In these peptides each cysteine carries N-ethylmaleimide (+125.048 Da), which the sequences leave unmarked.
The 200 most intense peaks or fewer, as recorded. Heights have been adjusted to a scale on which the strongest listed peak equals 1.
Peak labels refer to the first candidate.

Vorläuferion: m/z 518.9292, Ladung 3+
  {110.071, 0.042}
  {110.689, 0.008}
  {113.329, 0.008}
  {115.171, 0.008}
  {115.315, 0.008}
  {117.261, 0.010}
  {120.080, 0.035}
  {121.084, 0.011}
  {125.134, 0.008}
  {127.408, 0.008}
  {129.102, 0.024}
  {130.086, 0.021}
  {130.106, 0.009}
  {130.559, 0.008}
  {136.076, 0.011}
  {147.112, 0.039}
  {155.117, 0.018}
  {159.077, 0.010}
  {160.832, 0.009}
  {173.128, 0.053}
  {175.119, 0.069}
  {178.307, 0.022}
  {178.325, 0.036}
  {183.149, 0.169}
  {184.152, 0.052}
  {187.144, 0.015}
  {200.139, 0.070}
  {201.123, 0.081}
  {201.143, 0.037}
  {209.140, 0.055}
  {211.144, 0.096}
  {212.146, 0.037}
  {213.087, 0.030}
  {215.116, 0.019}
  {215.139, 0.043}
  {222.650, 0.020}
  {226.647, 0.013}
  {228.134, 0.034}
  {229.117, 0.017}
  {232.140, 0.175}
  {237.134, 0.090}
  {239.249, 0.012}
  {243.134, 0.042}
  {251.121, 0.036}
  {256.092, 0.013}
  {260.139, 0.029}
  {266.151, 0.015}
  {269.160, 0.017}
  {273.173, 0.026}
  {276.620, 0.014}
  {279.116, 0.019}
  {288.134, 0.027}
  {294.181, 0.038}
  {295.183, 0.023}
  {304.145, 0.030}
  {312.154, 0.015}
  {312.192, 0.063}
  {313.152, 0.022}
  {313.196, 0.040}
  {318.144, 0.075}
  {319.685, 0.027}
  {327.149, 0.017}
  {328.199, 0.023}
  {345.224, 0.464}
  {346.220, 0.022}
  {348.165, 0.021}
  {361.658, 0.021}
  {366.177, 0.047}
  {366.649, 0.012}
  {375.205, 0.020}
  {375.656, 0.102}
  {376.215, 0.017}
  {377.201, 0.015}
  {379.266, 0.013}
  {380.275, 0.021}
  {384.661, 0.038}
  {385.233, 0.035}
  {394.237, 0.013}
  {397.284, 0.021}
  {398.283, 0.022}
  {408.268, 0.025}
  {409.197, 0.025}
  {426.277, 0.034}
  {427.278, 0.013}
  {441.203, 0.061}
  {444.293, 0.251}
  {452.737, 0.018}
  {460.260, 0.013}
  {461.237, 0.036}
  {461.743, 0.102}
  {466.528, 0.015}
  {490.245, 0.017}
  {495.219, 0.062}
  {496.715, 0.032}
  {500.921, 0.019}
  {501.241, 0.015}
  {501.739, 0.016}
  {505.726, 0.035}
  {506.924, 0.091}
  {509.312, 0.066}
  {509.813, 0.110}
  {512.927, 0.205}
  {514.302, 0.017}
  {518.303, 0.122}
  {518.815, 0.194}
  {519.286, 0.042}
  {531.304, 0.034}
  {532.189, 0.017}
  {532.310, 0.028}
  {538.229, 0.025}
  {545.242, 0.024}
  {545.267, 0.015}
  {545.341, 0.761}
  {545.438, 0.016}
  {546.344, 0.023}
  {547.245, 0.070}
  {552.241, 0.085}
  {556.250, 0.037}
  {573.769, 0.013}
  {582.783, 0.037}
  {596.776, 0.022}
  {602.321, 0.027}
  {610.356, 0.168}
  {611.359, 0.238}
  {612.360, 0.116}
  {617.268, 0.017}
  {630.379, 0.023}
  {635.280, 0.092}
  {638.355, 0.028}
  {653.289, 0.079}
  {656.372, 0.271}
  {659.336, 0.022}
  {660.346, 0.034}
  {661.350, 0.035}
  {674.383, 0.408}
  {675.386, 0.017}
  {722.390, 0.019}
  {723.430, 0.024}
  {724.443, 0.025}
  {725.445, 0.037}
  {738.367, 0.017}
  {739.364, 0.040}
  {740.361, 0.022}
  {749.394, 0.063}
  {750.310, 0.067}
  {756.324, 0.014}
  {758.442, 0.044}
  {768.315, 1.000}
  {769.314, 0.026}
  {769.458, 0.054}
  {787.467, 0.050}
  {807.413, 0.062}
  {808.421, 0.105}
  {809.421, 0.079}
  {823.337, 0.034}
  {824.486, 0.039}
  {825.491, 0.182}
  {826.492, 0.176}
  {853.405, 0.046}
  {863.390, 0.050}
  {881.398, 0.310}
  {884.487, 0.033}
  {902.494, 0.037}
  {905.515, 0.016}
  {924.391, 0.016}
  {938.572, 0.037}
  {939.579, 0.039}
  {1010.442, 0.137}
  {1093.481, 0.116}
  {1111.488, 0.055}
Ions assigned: 175.119: y1; 232.140: y2; 345.224: y3; 444.293: y4; 222.650: y4^2; 545.341: y5; 273.173: y5^2; 674.383: y6; 787.467: y7; 394.237: y7^2; 902.494: y8; 237.134: b2; 366.177: b3; 495.219: b4; 552.241: b5; 653.289: b6; 327.149: b6^2; 768.315: b7; 384.661: b7^2; 881.398: b8; 441.203: b8^2; 1010.442: b9; 505.726: b9^2; 1111.488: b10; 556.250: b10^2; 215.116: y2-NH3; 328.199: y3-NH3; 656.372: y6-H2O; 769.458: y7-H2O; 385.233: y7-H2O^2; 884.487: y8-H2O; 348.165: b3-H2O; 635.280: b6-H2O; 318.144: b6-H2O^2; 750.310: b7-H2O; 375.656: b7-H2O^2; 863.390: b8-H2O; 496.715: b9-H2O^2; 1093.481: b10-H2O; 547.245: b10-H2O^2; 596.776: b11-H2O^2; 209.140: a2; 853.405: a8; 512.927: precursor-H2O^3; 159.077: internal GT; 173.128: internal TV-CO; 201.123: internal TV; 215.139: internal LE-CO; 229.117: internal VE; 243.134: internal LE; 110.071: imm(H); 546.344: y5 13C; 675.386: y6 13C; 769.314: b7 13C
Likeliest peptide: HVEEGTDLETVIGR (very strong, 99%)
Mods: none | Chemical formula: C65H107N19O25 | Monoisotopic mass: 1553.7686 Da | Precursor mass error: -1.8 ppm | Matched intensity: 58% | Bonds covered: 12 of 13

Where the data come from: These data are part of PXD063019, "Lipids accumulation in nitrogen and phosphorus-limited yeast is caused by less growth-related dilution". Organisms in this study: Yarrowia lipolytica and Rhodotorula toruloides. Experimental condition: strain: IFO0880; material: cells; method: label-free data-dependent acquisition, Orbitrap Fusion Lumos. enzyme=trypsin. Frag. method: HCD.